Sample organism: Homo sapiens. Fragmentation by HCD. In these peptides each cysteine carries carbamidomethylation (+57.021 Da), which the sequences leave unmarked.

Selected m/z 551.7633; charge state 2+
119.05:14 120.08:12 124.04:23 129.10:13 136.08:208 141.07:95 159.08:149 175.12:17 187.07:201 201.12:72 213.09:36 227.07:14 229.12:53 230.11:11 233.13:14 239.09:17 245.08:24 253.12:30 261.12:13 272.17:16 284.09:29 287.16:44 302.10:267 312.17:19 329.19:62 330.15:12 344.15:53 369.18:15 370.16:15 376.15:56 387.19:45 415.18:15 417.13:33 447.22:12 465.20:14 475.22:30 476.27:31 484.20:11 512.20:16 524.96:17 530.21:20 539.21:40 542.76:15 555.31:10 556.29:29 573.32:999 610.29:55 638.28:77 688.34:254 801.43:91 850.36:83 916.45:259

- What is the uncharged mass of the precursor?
  Neutral mass = 2 × (m/z − 1.00728) = 1101.512 Da.

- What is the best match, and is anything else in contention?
  GEDLDPFGPR
Assignment confidence: confident, 99%

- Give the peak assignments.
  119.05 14 n/a
120.08 12 Imm-F
124.04 23 n/a
129.10 13 n/a
136.08 208 n/a
141.07 95 n/a
159.08 149 a2
175.12 17 y1
187.07 201 b2
201.12 72 internal DL-CO
213.09 36 internal DP
227.07 14 internal ED-H2O
229.12 53 internal DL
230.11 11 n/a
233.13 14 n/a
239.09 17 n/a
245.08 24 internal ED
253.12 30 n/a
261.12 13 n/a
272.17 16 y2
284.09 29 b3-H2O
287.16 44 y5++
302.10 267 b3
312.17 19 y3-NH3
329.19 62 y3
330.15 12 n/a
344.15 53 internal DLD
369.18 15 n/a
370.16 15 n/a
376.15 56 n/a
387.19 45 a4
415.18 15 b4
417.13 33 n/a
447.22 12 n/a
465.20 14 n/a
475.22 30 n/a
476.27 31 y4
484.20 11 n/a
512.20 16 b5-H2O
524.96 17 n/a
530.21 20 b5
539.21 40 n/a
542.76 15 parent-H2O++
555.31 10 n/a
556.29 29 y5-NH3
573.32 999 y5
610.29 55 n/a
638.28 77 n/a
688.34 254 y6
801.43 91 y7
850.36 83 n/a
916.45 259 y8

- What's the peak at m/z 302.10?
  The ion at m/z 302.10 is b3, corresponding to the first 3 residues (GED), charge 1+.